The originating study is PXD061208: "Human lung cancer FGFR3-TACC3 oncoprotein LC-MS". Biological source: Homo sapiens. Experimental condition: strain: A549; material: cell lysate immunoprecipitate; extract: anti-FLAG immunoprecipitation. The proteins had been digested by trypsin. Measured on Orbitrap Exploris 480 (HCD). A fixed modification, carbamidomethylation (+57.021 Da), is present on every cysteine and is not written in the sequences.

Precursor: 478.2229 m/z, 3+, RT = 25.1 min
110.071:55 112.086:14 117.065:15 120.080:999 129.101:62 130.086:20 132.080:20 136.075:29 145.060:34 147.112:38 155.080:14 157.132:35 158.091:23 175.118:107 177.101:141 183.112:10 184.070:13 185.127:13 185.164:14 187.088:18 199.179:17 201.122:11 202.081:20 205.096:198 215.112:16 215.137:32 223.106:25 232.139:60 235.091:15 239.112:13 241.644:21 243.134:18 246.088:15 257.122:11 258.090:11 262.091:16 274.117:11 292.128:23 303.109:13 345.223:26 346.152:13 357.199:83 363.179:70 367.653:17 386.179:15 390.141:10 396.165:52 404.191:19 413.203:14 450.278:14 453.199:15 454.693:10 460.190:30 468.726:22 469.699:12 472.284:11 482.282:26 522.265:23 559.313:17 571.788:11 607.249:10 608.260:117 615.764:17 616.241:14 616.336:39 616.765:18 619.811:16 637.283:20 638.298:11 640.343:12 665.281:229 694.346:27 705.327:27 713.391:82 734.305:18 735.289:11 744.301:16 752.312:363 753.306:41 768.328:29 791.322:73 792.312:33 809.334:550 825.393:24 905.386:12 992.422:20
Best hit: LAQQSHMDAFER
Estimated probability: 0.99
Modified residues: none | Molecular formula: C60H93N19O20S | Calculated monoisotopic mass: 1431.6565 Da | Error: -6.7 ppm | Backbone bonds with an ion: 7 of 11 | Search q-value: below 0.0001 | Source protein: DNA-directed DNA/RNA polymerase mu (POLM, Q9NP87) | Taxon: Homo sapiens | Measured neutral mass: 1431.647 Da
Peak identities: 110.07: immonium H, 112.09: immonium R-NH3, 120.08: immonium F, 157.13: a2+, 158.09: y1-NH3+, 175.12: y1+, 185.13: b2+, 453.20: y7++, 522.27: y4+, 615.76: y10-H2O++, 637.28: y5+, 768.33: y6+, 905.39: y7+, 992.42: y8+